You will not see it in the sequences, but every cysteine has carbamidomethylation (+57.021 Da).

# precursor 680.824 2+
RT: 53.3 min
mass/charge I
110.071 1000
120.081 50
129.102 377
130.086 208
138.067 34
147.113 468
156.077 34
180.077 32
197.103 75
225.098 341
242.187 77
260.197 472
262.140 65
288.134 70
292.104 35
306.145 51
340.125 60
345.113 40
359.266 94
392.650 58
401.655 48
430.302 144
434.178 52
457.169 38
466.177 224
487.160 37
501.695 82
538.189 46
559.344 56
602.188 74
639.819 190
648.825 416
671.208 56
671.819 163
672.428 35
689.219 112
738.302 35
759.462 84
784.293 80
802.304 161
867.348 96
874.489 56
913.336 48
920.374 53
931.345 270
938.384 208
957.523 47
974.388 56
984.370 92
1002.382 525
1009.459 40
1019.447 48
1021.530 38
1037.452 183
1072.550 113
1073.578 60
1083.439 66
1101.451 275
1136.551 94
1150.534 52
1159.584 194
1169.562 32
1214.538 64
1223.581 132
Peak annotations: 110.071 H immonium; 1002.382 b9; 260.197 y2; 147.113 y1; 648.825 precursor-CH4SO^2; 129.102 y1-H2O; 225.098 b2; 1101.451 b10; 931.345 b8; 466.177 b8^2; 130.086 y1-NH3; 938.384 b9-CH4SO; 1159.584 y11-CH4SO; 1037.452 b10-CH4SO; 671.819 precursor-H2O^2; 802.304 b7; 430.302 y4; 1223.581 y11; 1072.550 y10-CH4SO; 689.219 b6; 867.348 b8-CH4SO; 359.266 y3; 1136.551 y10; 984.370 b9-H2O; 759.462 y7; 501.695 b9^2; 784.293 b7-H2O; 242.187 y2-H2O; 197.103 a2; 602.188 b5; 1083.439 b10-H2O; 1214.538 b11; 340.125 b3; 392.650 b7-H2O^2; 874.489 y8; 559.344 y5; 671.208 b6-H2O; 974.388 a9; 1150.534 b11-CH4SO; 401.655 b7^2; 913.336 b8-H2O; 957.523 y9-CH4SO; 538.189 b5-CH4SO; 345.113 b6^2; 1021.530 y9; 457.169 b8-H2O^2; 487.160 b4; 738.302 b7-CH4SO; 672.428 y6
Candidate sequences:
1. HSDM(ox)DSLEAVLK (0.99)
Modifications: oxidation on M4
Formula: C56H93N15O22S
Share of listed intensity explained: 90%
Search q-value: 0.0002
Observed mass: 1359.633 Da
Order not shown by the fragments: none

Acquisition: The protease here was trypsin. For these measurements the instrument was Orbitrap Exploris 480 and fragmentation was done by HCD.